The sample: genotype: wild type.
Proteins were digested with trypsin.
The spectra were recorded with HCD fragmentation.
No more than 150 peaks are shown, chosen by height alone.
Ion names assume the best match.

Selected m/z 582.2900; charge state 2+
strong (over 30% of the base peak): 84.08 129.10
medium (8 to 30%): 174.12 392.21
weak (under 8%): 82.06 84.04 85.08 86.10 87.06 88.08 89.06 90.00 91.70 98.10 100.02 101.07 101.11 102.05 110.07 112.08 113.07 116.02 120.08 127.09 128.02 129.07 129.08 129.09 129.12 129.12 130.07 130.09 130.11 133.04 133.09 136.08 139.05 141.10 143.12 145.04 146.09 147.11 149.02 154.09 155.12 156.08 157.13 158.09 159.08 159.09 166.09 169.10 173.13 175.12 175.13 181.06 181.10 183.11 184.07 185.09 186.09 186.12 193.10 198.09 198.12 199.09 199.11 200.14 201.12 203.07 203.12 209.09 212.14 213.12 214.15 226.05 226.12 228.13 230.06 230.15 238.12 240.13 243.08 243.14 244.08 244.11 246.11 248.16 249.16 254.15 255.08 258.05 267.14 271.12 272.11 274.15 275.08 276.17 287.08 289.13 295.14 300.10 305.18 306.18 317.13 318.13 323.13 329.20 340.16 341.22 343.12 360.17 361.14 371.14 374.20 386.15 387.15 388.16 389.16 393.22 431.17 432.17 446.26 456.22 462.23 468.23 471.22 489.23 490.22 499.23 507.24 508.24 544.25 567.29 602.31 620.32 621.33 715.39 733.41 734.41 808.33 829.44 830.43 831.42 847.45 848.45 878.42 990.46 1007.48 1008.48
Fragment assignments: 147.11 (y(1)), 248.16 (y(2)), 305.18 (y(3)), 392.21 (y(4)), 507.24 (y(5)), 620.32 (y(6)), 733.41 (y(7)), 847.45 (y(8)), 1007.48 (y(9)), 317.13 (b(2)), 431.17 (b(3)), 544.25 (b(4)), 130.09 (y(1)-17), 230.15 (y(2)-18), 374.20 (y(4)-18), 489.23 (y(5)-18), 602.31 (y(6)-18), 829.44 (y(8)-18), 830.43 (y(8)-17), 990.46 (y(9)-17), 129.10 (a(1)), 289.13 (a(2)), 159.08 (int. GT), 200.14 (int. NL-28), 203.07 (int. DS), 228.13 (int. NL), 246.11 (int. SGT), 275.08 (int. C(cam)N), 341.22 (int. NLI), 361.14 (int. DSGT), 388.16 (int. C(cam)NL), 84.08 (imm. K-17), 86.10 (imm. L/I), 87.06 (imm. N), 101.11 (imm. K), 133.04 (imm. C(cam)), 85.08 (imm. K-17 iso1), 249.16 (y(2) iso1), 306.18 (y(3) iso1), 318.13 (b(2) iso1), 389.16 (int. C(cam)NL iso1), 393.22 (y(4) iso1), 508.24 (y(5) iso1), 621.33 (y(6) iso1), 734.41 (y(7) iso1), 848.45 (y(8) iso1), 1008.48 (y(9) iso1)
Candidate peptides: {"(cam)-VC(cam)NLIDSGTK": "90%"}
Chemical formula: C47H82N14O18S
Calculated monoisotopic mass: 1162.5652 Da
Mass error: +0.2 ppm
Cleavages seen: 9 of 9
Neutral mass: 1162.565 Da
Stretches of unproven order: none